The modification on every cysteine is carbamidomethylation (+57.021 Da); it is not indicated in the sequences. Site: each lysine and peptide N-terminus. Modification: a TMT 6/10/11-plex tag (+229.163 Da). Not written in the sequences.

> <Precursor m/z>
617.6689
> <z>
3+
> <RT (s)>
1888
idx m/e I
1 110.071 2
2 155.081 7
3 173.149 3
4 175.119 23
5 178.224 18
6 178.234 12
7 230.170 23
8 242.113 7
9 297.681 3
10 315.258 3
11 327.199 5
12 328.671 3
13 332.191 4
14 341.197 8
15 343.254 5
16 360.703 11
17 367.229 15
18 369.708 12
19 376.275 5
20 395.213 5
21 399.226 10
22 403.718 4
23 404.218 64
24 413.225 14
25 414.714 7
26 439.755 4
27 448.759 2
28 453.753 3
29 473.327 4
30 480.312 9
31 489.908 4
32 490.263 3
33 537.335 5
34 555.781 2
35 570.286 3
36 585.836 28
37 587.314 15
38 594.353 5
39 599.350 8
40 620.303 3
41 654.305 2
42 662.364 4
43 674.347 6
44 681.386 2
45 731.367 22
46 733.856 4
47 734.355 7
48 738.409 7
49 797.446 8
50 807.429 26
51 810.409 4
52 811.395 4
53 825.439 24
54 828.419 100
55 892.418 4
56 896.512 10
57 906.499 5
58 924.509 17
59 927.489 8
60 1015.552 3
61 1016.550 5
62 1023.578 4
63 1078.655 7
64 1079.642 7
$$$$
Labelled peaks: y1 at 175.12; y4 at 490.26; y5 at 587.31; y6 at 674.35; y7 at 731.37; y8 at 828.42; y8(2+) at 414.71; y9 at 927.49; b1 at 367.23; b2 at 480.31; b3 at 537.34; b4 at 594.35; b4(2+) at 297.68; b5 at 681.39; b5(2+) at 341.20; b6 at 738.41; b6(2+) at 369.71; b7 at 825.44; b7(2+) at 413.23; b8 at 924.51; b9 at 1023.58; y5-NH3 at 570.29; y6-H2O(2+) at 328.67; y8-H2O at 810.41; y8-NH3 at 811.40; b5-H2O(2+) at 332.19; b6-H2O(2+) at 360.70; b7-H2O at 807.43; b7-H2O(2+) at 404.22; b8-H2O at 906.50; b8-H2O(2+) at 453.75; a7 at 797.45; a8 at 896.51; int. PG at 155.08; int. PGS at 242.11; H immonium at 110.07; cleaved tag at 230.17
Candidate: HLGGSGSVVPGSPSLDR
Probability correct: 0.99
Elemental formula: C76[13C]4H132N23[15N]O26; Bonds covered: 14 of 16; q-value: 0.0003

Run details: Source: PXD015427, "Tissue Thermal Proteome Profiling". The sample under study is from Rattus norvegicus. The protein sample was treated with trypsin for digestion. The peptide ions were fragmented by HCD; the mass spectrometer was Q Exactive.